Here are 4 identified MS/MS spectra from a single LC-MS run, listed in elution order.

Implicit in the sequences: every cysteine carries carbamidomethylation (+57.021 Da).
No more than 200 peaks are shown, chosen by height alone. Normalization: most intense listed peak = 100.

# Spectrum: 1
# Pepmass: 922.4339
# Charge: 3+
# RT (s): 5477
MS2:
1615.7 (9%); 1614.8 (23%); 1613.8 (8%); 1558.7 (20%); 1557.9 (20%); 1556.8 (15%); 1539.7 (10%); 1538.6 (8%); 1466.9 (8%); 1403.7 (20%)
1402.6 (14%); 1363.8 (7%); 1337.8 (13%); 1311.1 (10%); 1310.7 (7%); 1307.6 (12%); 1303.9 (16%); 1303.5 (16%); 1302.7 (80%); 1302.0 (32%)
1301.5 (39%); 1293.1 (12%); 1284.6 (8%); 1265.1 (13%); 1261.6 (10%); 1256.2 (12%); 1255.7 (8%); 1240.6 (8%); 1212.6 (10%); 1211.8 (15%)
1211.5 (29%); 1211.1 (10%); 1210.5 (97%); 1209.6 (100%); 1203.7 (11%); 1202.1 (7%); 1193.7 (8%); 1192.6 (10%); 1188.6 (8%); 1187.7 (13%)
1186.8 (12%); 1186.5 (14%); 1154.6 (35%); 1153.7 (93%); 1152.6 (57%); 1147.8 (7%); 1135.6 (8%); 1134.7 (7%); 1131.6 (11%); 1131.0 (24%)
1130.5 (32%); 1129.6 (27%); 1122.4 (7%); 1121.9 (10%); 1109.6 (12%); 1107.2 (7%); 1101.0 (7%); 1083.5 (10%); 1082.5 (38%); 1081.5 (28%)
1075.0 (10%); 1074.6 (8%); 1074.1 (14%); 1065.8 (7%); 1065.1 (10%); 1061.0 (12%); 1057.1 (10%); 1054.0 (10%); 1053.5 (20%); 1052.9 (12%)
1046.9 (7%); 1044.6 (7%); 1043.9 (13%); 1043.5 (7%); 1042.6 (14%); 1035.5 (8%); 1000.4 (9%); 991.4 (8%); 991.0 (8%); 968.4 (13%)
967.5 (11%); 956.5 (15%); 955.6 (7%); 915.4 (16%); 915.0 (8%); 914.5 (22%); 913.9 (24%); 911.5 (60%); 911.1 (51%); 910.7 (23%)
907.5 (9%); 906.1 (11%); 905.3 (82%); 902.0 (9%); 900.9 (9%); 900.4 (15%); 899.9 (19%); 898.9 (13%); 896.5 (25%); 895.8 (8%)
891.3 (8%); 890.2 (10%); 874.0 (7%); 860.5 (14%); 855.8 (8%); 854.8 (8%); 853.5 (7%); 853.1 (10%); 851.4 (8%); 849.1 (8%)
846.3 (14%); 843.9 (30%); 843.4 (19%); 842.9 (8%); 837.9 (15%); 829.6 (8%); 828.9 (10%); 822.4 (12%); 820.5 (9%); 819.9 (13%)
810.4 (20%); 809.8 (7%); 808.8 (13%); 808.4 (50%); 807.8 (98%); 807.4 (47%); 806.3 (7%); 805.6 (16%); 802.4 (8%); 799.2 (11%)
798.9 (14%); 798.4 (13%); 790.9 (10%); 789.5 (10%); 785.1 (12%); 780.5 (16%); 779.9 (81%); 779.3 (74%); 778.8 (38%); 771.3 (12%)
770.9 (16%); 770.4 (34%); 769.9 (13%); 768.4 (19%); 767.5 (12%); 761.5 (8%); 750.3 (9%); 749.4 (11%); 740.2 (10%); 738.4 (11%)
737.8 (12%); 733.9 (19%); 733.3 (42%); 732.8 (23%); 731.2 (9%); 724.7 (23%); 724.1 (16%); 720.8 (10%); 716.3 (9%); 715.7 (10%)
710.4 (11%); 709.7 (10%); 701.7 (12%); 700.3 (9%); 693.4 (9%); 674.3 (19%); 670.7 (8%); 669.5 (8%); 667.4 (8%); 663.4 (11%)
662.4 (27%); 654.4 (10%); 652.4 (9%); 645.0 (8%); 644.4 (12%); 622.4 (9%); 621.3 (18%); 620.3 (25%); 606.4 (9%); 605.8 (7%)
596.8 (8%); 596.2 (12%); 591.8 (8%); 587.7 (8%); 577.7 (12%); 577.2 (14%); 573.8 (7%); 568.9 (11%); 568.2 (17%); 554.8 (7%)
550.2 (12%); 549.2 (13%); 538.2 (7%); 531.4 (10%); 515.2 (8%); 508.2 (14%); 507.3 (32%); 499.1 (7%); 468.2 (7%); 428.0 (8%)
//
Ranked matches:
* HTGPGVLSM[Oxidation]ANAGPGTN[Deamidated]GSQFFLCTVK (0.95)
Modifications: oxidation on M9 and deamidation on N17
Share of listed intensity explained: 23%
Bonds covered: 15 of 26
Source protein: Peptidyl-prolyl cis-trans isomerase (AB1Y20_022362, A0AB34JIL1)
Location: 99-125
Organism: Prymnesium parvum
Measured neutral mass: 2764.280 Da
Peaks accounted for:
b13: 1209.6
y15++: 807.8
y14++: 779.3
b12: 1152.6
b16++: 733.3
y11: 1301.5
y4: 507.3
b23++: 1130.5
b11: 1081.5
b7: 662.4
y9: 1129.6
b9: 896.5
y7: 914.5
y17++: 899.9
y14: 1556.8
y8: 1042.6
y4 isotope: 508.2
b6: 549.2
b7-H2O: 644.4
y6: 767.5
b8: 749.4
b7 isotope: 663.4
b10: 967.5
b12-NH3: 1135.6
y16++: 842.9
y11-NH3: 1284.6
y15: 1613.8
b15: 1363.8
b19-H2O++: 853.5
b12-H2O: 1134.7

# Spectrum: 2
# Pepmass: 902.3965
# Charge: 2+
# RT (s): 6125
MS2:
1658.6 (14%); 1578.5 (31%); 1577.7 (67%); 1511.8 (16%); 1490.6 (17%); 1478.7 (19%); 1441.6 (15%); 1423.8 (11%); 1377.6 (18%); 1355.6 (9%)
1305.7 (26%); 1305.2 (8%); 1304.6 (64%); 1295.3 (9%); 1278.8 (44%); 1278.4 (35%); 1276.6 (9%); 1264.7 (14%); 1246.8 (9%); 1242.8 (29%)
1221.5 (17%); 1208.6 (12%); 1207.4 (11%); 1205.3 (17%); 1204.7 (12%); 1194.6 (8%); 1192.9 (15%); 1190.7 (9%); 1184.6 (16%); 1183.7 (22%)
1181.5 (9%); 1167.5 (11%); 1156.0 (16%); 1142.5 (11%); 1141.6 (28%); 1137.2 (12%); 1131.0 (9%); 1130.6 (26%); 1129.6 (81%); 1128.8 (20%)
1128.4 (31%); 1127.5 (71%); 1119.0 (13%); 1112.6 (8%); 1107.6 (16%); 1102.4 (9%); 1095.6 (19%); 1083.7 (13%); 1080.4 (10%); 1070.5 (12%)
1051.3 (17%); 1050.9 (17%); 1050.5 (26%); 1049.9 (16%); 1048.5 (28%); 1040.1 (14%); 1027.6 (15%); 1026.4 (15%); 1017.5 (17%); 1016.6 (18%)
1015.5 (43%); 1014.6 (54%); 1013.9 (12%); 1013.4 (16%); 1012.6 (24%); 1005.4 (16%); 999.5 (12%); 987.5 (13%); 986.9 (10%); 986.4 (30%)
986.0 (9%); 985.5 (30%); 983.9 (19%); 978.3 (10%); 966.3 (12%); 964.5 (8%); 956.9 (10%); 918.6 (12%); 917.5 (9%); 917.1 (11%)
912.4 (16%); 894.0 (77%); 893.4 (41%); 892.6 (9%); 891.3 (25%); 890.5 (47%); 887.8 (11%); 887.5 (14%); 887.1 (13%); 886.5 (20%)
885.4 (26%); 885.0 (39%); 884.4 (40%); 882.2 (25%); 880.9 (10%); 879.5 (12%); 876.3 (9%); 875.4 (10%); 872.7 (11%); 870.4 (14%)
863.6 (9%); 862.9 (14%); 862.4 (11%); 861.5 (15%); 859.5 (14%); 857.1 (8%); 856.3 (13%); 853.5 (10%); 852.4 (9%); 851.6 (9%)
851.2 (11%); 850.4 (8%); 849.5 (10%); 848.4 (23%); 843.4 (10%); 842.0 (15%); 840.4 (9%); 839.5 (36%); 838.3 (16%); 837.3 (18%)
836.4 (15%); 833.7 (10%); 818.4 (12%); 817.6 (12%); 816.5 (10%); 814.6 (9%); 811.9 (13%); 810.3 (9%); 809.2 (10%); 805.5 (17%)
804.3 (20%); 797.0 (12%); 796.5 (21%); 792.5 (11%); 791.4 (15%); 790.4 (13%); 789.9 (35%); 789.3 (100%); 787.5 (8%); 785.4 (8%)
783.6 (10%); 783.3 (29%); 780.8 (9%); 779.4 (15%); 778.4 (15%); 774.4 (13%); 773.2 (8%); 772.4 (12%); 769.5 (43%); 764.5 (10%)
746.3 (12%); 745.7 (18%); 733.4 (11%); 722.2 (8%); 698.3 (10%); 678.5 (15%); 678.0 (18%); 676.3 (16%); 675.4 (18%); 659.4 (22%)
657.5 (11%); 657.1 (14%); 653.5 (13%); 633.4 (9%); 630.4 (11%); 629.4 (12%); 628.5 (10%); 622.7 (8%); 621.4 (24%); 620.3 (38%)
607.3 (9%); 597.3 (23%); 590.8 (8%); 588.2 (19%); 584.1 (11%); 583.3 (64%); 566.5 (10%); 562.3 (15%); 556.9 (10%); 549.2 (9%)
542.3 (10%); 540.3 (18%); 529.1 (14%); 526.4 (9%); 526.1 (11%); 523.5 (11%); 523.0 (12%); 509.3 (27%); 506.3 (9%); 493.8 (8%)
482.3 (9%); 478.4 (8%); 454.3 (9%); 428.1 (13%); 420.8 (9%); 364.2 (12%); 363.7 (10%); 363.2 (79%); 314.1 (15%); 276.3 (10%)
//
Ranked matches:
* LISWYDNEWGYSN[Deamidated]R (0.95)
Modifications: deamidation on N13
Share of listed intensity explained: 14%
Bonds covered: 9 of 13
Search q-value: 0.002
Source protein: Glyceraldehyde-3-phosphate dehydrogenase (AB1Y20_003222, A0AB34JCT4)
Location: 415-428
Organism: Prymnesium parvum
Measured neutral mass: 1802.778 Da
Peaks accounted for:
y12++: 789.3
y12: 1577.7
y10: 1304.6
p-H2O++: 893.4
y12 isotope: 1578.5
y6: 783.3
y9: 1141.6
y5: 597.3
y4: 540.3
y11: 1490.6
y7: 912.4
b3: 314.1
b6: 778.4
y8: 1026.4
b10: 1264.7
y9 isotope: 1142.5
b4-H2O: 482.3

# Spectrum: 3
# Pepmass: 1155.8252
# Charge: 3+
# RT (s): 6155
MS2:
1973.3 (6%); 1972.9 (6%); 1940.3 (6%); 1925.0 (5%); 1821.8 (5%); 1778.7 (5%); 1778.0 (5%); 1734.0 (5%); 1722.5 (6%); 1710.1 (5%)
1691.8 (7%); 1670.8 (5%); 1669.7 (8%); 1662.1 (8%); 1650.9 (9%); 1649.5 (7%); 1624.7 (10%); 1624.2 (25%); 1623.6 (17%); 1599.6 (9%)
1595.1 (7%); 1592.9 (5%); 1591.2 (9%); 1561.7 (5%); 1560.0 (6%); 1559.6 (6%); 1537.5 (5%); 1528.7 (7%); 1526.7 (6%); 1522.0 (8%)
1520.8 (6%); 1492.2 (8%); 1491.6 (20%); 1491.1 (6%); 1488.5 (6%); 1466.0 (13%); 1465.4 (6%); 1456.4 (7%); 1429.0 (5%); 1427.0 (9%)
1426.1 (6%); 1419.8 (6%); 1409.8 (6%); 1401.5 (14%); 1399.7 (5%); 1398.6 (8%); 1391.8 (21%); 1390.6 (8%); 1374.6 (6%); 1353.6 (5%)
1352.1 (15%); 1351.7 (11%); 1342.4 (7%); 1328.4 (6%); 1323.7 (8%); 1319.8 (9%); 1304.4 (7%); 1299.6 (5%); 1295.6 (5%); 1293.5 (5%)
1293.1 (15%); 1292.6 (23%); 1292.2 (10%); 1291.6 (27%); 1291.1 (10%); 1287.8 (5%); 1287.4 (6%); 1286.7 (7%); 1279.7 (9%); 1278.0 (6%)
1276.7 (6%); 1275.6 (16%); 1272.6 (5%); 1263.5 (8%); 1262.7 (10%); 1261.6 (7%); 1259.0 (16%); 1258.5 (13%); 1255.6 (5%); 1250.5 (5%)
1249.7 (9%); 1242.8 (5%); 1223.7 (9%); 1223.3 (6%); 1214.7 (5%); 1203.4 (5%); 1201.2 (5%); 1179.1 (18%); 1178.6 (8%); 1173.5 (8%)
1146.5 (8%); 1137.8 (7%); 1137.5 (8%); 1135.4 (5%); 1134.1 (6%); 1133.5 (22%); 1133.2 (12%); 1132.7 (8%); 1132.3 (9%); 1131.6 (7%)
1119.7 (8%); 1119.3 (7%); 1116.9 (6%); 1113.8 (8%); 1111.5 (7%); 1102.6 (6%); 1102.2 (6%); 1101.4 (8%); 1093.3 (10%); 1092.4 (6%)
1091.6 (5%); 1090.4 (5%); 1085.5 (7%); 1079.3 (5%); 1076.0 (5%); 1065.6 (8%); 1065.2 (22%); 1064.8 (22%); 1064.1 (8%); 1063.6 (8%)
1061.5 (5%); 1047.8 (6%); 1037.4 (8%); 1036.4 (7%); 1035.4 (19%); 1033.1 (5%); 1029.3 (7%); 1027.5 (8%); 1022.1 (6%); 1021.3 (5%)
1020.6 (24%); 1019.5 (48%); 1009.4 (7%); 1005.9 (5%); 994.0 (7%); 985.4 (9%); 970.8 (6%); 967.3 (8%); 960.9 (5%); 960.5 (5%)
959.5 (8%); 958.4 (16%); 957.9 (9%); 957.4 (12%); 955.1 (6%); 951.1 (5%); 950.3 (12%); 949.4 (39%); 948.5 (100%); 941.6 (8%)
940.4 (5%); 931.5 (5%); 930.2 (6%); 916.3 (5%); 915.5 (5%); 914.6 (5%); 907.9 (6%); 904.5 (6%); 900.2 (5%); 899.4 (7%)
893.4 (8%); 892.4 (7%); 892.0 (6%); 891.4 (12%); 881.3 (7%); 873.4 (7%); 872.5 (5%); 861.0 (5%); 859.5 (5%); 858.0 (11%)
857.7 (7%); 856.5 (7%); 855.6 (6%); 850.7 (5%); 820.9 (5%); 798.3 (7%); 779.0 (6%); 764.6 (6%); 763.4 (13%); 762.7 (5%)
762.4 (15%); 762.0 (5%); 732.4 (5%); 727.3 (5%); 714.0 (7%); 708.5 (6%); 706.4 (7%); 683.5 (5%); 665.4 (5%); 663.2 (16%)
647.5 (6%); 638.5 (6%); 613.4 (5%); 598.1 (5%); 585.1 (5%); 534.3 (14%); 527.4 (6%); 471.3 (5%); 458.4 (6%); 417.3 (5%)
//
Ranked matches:
* PADEGKEETPLMEEEEEEEELAGEVESGGDAK with an M+3 precursor (0.90)
Modifications: none
Share of listed intensity explained: 21%
Bonds covered: 12 of 31
Source protein: Methionine aminopeptidase 2 (AB1Y20_006615, A0AB34J162)
Location: 2-33
Organism: Prymnesium parvum
Measured neutral mass: 3464.454 Da (M+3 peak)
Peaks accounted for:
y10: 948.5
y11: 1019.5
y10 isotope: 949.4
y11 isotope: 1020.6
b25-H2O++: 1391.8
b30++: 1623.6
y7: 663.2
y8: 762.4
y6: 534.3
b22++: 1258.5
y9: 891.4
b9: 957.4
y14: 1390.6
b19++: 1101.4
y12: 1132.7
y13: 1261.6
b8: 856.5
b9-NH3: 940.4

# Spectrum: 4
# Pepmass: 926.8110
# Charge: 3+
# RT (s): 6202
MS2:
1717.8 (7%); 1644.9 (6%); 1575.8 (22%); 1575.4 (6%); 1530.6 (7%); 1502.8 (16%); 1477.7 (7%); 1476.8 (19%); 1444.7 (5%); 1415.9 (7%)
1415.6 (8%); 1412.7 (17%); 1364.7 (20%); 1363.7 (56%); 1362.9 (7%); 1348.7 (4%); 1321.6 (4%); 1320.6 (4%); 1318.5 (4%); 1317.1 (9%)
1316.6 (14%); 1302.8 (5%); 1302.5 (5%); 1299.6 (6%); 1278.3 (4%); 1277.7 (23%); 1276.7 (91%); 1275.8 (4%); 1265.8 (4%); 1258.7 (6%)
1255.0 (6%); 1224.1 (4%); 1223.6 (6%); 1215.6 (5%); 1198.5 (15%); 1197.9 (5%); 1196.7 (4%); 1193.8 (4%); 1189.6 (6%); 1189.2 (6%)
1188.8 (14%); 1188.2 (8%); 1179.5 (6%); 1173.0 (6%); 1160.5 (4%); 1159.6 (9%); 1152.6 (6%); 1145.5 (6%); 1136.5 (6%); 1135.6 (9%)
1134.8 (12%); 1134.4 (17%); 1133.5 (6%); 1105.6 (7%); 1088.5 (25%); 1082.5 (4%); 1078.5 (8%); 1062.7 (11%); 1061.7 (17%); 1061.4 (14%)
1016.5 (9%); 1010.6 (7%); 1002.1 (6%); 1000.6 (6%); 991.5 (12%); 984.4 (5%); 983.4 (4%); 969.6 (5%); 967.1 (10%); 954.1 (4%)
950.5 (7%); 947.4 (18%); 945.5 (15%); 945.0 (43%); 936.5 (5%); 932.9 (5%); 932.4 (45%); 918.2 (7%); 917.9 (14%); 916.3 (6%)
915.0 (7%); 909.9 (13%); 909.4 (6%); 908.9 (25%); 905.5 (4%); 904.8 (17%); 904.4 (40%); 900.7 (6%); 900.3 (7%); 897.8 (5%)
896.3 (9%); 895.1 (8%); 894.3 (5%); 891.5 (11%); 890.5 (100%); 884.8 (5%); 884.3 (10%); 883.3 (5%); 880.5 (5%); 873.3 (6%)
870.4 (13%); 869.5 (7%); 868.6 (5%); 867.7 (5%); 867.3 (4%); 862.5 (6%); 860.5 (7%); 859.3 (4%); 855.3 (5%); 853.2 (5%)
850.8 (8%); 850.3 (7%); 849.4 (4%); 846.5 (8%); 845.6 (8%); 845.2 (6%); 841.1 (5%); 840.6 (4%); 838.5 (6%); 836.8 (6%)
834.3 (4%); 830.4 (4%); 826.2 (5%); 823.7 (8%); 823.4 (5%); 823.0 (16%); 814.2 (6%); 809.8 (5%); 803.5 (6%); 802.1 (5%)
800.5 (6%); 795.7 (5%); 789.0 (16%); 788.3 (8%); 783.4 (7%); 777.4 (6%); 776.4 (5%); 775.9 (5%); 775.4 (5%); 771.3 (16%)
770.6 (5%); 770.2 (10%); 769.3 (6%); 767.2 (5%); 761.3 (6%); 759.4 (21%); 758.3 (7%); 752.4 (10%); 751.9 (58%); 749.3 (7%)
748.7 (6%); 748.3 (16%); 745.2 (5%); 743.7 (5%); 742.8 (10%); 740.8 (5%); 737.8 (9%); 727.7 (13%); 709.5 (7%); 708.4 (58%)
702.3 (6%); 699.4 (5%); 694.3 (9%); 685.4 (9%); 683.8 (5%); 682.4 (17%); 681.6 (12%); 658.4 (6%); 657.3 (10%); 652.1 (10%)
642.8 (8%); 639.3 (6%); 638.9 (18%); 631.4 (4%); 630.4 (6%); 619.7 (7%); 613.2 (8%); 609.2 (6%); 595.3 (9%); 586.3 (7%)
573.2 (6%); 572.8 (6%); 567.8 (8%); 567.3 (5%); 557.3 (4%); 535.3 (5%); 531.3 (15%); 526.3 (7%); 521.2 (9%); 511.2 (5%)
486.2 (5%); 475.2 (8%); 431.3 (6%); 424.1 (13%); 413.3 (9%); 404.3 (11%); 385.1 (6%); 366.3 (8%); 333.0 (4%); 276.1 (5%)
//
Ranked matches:
* SALPAHSLLPM[Oxidation]PALSPTMTSGNLAAWK (0.98)
Modifications: oxidation on M11
Share of listed intensity explained: 35%
Bonds covered: 13 of 26
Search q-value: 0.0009
Source protein: Acetyltransferase component of pyruvate dehydrogenase complex (AB1Y20_005809, A0AB34J0U7)
Location: 49-75
Organism: Prymnesium parvum
Measured neutral mass: 2777.411 Da
Termini: one end was not made by the enzyme
Peaks accounted for:
b9: 890.5
y12: 1276.7
b14++: 708.4
b15++: 751.9
y13: 1363.7
y18++: 945.0
y12 isotope: 1277.7
y7: 759.4
y13 isotope: 1364.7
y14: 1476.8
y12++: 638.9
y9: 947.4
y13++: 682.4
b11: 1134.4
y16++: 823.0
b15: 1502.8
b26++: 1316.6
y3: 404.3
b9 isotope: 891.5
b13++: 652.1
b19++: 967.1
y6-NH3: 685.4
b11++: 567.8
b24++: 1188.2
y10: 1078.5
b14: 1415.6
y4: 475.2
y14 isotope: 1477.7
y16: 1644.9
b8: 777.4

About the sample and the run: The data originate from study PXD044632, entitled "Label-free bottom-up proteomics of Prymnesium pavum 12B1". Source organism: Prymnesium parvum. Sample details: strain: 12B1; material: lyophilized cell pellet; extract: tryptic peptides (urea/SDS lysate). The digesting enzyme was trypsin. The measurements used Orbitrap Fusion as the mass spectrometer and CID for fragmentation. Low-resolution MS/MS; allow 0.5 m/z on fragment masses.